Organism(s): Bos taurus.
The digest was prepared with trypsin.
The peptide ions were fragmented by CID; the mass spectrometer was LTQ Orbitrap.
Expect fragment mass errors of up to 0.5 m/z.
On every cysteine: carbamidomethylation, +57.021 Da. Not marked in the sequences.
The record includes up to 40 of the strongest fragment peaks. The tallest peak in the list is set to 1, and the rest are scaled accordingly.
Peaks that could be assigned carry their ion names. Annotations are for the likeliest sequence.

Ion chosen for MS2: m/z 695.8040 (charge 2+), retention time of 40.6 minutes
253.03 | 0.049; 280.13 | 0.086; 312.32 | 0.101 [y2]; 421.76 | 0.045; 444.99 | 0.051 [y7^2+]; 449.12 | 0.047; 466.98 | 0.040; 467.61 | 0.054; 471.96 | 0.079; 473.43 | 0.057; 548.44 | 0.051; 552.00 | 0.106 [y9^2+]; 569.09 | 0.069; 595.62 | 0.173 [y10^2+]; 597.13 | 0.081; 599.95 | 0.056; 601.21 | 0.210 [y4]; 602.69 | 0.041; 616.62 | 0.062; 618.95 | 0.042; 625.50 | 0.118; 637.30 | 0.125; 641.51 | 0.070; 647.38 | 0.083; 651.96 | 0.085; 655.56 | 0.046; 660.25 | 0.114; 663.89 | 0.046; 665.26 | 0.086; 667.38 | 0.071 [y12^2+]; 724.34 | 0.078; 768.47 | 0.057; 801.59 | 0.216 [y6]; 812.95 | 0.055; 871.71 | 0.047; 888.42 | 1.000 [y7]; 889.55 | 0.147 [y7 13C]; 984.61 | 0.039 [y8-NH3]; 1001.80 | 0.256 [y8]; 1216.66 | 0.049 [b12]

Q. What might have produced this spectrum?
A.
1. GSGSTISEAECHR | 99%

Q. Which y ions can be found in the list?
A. y2, y4, y6, y7, y8, y9, y10 and y12.

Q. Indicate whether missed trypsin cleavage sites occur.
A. Count: 0.